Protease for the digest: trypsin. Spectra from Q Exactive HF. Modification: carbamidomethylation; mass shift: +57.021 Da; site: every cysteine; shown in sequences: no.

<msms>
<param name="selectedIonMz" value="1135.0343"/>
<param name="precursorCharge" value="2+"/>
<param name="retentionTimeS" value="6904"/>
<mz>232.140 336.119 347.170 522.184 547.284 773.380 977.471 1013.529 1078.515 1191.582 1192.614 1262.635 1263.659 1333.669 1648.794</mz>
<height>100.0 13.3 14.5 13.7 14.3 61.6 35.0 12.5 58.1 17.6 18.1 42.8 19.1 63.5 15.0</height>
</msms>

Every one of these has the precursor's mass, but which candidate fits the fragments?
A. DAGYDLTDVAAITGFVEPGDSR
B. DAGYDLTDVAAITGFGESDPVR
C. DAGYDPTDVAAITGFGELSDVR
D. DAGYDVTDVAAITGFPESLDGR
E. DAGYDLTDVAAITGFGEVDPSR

Best fit: D

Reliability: 0.99
Peak annotations: 232.140 [y2 +GR] | 347.170 [y3 +D] | 547.284 [y5 +SL] | 773.380 [y7 +PE] | 977.471 [y9 +GF] | 1078.515 [y10 +T] | 1191.582 [y11 +I] | 1262.635 [y12 +A] | 1333.669 [y13 +A] | 1648.794 [y16 +TDV] | 522.184 [b5] | 336.119 [int. GYD]